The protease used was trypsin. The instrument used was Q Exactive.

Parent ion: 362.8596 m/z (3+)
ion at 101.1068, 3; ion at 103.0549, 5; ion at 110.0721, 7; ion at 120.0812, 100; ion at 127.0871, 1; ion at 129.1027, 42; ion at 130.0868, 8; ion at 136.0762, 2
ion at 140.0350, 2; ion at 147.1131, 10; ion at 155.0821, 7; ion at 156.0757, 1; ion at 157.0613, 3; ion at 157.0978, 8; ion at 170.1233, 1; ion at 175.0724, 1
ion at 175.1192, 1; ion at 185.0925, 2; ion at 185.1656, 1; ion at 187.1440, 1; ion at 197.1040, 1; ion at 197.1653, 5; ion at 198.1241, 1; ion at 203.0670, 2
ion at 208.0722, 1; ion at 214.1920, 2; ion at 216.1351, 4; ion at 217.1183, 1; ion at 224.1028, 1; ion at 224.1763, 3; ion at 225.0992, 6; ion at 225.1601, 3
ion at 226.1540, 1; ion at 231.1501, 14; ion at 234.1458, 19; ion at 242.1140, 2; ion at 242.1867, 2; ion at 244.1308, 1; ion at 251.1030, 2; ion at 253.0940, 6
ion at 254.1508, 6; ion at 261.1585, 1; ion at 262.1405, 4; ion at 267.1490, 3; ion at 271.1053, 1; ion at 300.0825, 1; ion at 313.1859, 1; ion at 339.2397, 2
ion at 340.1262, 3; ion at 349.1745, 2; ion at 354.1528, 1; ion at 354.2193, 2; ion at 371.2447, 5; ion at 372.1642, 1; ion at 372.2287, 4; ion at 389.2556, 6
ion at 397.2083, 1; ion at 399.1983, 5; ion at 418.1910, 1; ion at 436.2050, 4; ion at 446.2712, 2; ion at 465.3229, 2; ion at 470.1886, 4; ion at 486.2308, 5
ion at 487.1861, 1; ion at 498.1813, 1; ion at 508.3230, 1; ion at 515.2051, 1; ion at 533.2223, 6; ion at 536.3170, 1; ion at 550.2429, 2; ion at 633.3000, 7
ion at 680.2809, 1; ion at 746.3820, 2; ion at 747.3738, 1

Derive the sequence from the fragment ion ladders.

Precursor neutral mass is 1085.557 Da (m/z 362.8596, charge state 3+).

y ladder, read from the C-terminal end, beginning with water plus a proton (19.018):
y1 147.1131: +128.0953 = K
y2 262.1405: +115.0274 = D
y3 399.1983: +137.0578 = H
y4 486.2308: +87.0325 = S
y5 633.3000: +147.0692 = F
y6 746.3820: +113.0820 = L/I
Step from the last y ion to MH+: 340.18 = a gap, left open

Reading the b ions from the N-terminus, with a proton (1.007) as the start:
b2 185.0925: +184.0852 = perhaps P + S (order unknown)
b3 242.1140: +57.0215 = G

Between the cleavages of b 242.1140 and y 746.3820, by the precursor mass: 99.08 = V

From these steps alone: <184.0852>GVLFSHDK. Mass does not tell L from I, so L stands for either.

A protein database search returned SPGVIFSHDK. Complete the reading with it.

- SP: calculated 184.085, observed 184.0852
Its calculated mass is 1085.551 Da, and the precursor gives 1085.557.

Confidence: firm
Identified fragments: immonium F 120.0812, y1-H2O 129.1027, y1 147.1131, a2 157.0978, y1-NH3 130.0868, y5 633.3000, immonium H 110.0721, internal PG 155.0821, internal PGV 254.1508, internal HD 253.0940, internal SH 225.0992, y4 486.2308, y3 399.1983, y2 262.1405, internal SHD 340.1262, immonium K 101.1068, b3 242.1140, y6 746.3820, b2 185.0925, internal PG-CO 127.0871, y2-H2O 244.1308, internal SH-CO 197.1040, internal IF 261.1585, b3-H2O 224.1028, internal FSH 372.1642